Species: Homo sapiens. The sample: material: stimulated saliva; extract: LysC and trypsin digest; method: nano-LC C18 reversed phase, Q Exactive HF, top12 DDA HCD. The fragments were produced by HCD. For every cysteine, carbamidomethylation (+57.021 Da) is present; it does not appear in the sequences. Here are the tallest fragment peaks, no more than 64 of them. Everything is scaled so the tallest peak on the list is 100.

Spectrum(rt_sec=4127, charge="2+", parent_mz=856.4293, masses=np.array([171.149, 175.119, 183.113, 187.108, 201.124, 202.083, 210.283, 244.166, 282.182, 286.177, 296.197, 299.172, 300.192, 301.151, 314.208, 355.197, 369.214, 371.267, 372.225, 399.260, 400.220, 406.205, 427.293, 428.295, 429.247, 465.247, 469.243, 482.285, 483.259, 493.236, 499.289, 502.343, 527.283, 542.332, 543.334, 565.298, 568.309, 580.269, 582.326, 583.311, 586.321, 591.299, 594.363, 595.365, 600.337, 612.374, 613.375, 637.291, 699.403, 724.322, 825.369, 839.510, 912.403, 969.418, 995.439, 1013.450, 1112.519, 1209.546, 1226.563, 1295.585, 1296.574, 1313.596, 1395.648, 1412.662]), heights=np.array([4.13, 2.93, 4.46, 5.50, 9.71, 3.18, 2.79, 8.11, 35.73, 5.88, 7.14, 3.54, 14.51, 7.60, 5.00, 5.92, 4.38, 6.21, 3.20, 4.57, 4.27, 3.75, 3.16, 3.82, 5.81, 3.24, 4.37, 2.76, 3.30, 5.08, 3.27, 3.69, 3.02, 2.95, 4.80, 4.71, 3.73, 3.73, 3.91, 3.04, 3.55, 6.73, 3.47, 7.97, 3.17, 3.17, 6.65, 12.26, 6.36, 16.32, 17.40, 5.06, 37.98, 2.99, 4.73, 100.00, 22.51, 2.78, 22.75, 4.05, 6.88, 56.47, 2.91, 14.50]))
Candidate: ISVVSNVTSTSGSSGSSR
Estimated probability: 99%
Modifications: none
Calculated mass: 1710.8384 Da
Mass error: +3.3 ppm
Share of listed intensity explained: 77%
Bonds covered: 14 of 17
Protein match: Keratin, type II cytoskeletal 2 oral (KRT76, Q01546)
Protein positions: 506-523
Order taken from the database: I1-S2, G15-S17
Matched peaks: {"1013.450": "y11", "1313.596": "y14", "912.403": "y10", "282.182": "b3-H2O", "1226.563": "y13", "1112.519": "y12", "825.369": "y9", "724.322": "y8", "300.192": "b3", "1412.662": "y15", "637.291": "y7", "201.124": "b2", "301.151": "int(VSN)", "1296.574": "y14-NH3", "699.403": "b7", "371.267": "a4", "286.177": "int(SVV)", "187.108": "int(SV)", "493.236": "y5", "995.439": "y11-H2O", "399.260": "b4", "183.113": "b2-H2O", "400.220": "int(VVSN)", "1295.585": "y14-H2O", "582.326": "b6-H2O", "406.205": "y4", "580.269": "y6", "202.083": "int(SN)", "600.337": "b6", "583.311": "b6-NH3", "175.119": "y1", "1395.648": "y15-NH3", "1209.546": "y13-NH3"}